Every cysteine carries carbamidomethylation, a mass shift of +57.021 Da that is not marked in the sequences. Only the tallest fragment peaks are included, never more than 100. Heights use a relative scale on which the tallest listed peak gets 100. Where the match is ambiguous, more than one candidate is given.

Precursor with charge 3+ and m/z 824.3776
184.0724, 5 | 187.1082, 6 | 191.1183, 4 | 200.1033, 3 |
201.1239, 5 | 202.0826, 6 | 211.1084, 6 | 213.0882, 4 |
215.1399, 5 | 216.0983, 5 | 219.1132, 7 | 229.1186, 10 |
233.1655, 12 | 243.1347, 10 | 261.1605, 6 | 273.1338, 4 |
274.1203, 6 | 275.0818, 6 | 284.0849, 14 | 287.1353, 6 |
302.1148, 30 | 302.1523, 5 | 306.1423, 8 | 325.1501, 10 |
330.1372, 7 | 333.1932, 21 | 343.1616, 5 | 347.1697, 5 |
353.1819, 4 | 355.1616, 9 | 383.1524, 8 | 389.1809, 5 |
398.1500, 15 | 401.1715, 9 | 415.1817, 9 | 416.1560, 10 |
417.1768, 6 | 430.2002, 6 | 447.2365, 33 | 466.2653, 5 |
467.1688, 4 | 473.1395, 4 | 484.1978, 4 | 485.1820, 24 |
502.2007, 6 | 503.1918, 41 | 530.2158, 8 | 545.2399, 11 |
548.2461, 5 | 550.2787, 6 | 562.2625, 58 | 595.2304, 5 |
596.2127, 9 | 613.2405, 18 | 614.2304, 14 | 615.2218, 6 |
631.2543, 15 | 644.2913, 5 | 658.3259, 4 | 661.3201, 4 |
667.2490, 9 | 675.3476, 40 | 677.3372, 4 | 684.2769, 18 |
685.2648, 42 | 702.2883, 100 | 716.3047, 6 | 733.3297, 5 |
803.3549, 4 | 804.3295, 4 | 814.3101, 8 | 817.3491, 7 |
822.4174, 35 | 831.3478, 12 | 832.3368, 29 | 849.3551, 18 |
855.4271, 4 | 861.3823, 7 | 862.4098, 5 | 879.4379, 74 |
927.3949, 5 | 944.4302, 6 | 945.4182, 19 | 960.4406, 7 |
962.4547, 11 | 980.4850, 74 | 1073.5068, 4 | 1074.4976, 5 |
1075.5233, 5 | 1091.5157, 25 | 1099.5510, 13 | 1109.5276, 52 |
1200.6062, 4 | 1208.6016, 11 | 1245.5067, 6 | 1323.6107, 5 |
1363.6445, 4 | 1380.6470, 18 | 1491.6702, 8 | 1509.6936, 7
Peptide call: (fo)-LCNSQAFIEGDVETGFIDNWK
Probability correct: 80%
Other possibilities: something else (20%)
Fragment ions: 184.0724 [internal NS-H2O], 191.1183 [internal AF-CO], 200.1033 [internal QA], 201.1239 [internal VE-CO], 202.0826 [internal NS], 211.1084 [internal VE-H2O], 215.1399 [internal IE-CO], 216.0983 [internal SQ], 219.1132 [internal AF], 229.1186 [internal VE], 233.1655 [internal FI-CO], 243.1347 [internal IE], 261.1605 [internal FI], 274.1203 [a2], 275.0818 [internal CN], 287.1353 [internal SQA], 302.1148 [b2], 333.1932 [y2], 343.1616 [internal IDN], 347.1697 [internal QAF], 398.1500 [b3-H2O], 415.1817 [internal IEGD], 416.1560 [b3], 447.2365 [y3], 485.1820 [b4-H2O], 503.1918 [b4], 545.2399 [y4-NH3], 562.2625 [y4], 613.2405 [b5-H2O], 614.2304 [b5-NH3], 631.2543 [b5], 658.3259 [y5-NH3], 675.3476 [y5], 684.2769 [b6-H2O], 685.2648 [b6-NH3], 702.2883 [b6], 822.4174 [y6], 831.3478 [b7-H2O], 832.3368 [b7-NH3], 849.3551 [b7], 862.4098 [y7-NH3], 879.4379 [y7], 944.4302 [b8-H2O], 945.4182 [b8-NH3], 980.4850 [y8], 1091.5157 [y9-H2O], 1109.5276 [y9], 1208.6016 [y10], 1323.6107 [y11], 1380.6470 [y12], 1509.6936 [y13]

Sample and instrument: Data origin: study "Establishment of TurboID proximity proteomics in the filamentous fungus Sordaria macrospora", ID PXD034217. This one is from Sordaria macrospora. Recorded for this sample: material: mycelium; medium: Sordaria Westergaard's medium with 50 nM biotin and 40 mg/L arginine; time: 4 days growth; treatment: biotin boost 10 µM, 30 min; extract: biotin affinity purification (Strep-Tactin). Enzyme: trypsin. Mass spectrometer: Q Exactive HF. Peaks come from MaxQuant's processed lists, in which most multiply charged fragments are given as 1+.